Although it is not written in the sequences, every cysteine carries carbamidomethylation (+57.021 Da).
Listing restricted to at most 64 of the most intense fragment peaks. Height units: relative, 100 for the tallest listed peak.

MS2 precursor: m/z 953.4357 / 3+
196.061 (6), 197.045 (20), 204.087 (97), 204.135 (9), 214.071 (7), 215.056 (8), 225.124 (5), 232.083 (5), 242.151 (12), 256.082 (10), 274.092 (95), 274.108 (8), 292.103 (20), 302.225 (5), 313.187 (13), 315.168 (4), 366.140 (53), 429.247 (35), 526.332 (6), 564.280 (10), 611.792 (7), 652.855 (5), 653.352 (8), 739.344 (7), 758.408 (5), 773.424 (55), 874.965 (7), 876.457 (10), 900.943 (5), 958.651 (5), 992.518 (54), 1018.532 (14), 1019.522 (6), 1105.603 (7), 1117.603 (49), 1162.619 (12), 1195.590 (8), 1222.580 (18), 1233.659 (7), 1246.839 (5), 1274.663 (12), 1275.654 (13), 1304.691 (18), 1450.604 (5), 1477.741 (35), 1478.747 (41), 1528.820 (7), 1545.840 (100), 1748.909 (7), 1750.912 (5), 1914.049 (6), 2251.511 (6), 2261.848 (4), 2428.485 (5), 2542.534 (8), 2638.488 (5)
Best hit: LQAAGLPHT[Glycan:O-HexNAc2Hex2NeuAc2]EVPQGK, probable
Mods: O-linked sugar of composition HexNAc2Hex2NeuAc2 on T9
Molecular formula: C118H192N24O57
Calculated mass: 2857.2863 Da
Error: -0.4 ppm
Matched intensity: 70%
Bond coverage: 9 of 14
Residues the ladder does not order: L1-Q2, P7-H8, T9-E10, P12-Q13, G14-K15
Peaks accounted for: y2 = 204.135 | y4 = 429.247 | y7 = 758.408 | y9 = 992.518 | y10 = 1105.603 | y11 = 1162.619 | y12 = 1233.659 | y13 = 1304.691 | y13^2+ = 652.855 | b2 = 242.151 | b3 = 313.187 | b10 = 1018.532 | b11 = 1117.603 | y3-NH3 = 315.168 | b2-NH3 = 225.124 | HexNAc = 204.087 | NeuAc-H2O = 274.092 | NeuAc = 292.103 | HexHexNAc = 366.140 | Y0^2+ = 773.424 | Y1^2+ = 874.965 | Y0 = 1545.840 | Y1 = 1748.909 | PHTEV internal = 564.280 | y13^2+ M+1 = 653.352

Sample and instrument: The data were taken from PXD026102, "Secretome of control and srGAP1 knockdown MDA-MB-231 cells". Organism(s): Homo sapiens. Digestion: trypsin. Measured on Q Exactive HF.